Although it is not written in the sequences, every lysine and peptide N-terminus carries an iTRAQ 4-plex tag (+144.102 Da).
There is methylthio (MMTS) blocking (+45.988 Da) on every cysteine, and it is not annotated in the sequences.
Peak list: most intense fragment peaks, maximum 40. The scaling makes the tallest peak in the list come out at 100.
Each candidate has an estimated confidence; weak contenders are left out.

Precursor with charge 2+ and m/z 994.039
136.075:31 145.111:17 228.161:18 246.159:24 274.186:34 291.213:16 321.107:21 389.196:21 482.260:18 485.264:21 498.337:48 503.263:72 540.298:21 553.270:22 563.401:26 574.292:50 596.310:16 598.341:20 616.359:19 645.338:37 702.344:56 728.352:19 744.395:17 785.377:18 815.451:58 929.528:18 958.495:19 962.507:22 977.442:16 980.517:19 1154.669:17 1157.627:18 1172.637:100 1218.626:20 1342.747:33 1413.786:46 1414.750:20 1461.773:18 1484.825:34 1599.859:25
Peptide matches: {"TAADAAGLPIVTELMDVR": 0.99}
Modifications: only the fixed ones
Molecular formula: C83[13C]3H147N22[15N]O28S
Calculated mass: 1986.0578 Da
Backbone bonds with an ion: 8 of 17
Protein's organism: Acidithiobacillus ferrooxidans
Annotation: 145.111 tag ion | 246.159 b(1) | 274.186 y(2) | 503.263 b(4) | 574.292 b(5) | 645.338 b(6) | 815.451 b(8) | 962.507 y(8) | 1172.637 y(10) | 1342.747 y(12) | 1413.786 y(13) | 1484.825 y(14) | 1599.859 y(15)

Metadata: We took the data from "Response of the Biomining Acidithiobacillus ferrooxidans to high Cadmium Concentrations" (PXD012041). The material is from Acidithiobacillus ferrooxidans ATCC 53993. The sample: strain: ATCC 53993; material: cells; itraq mix: control (114), adapted to 100 mM CdSO4 (115), 60 min shock in 75 mM CdSO4 (116). enzyme=trypsin. Spectra were acquired on TripleTOF 5600.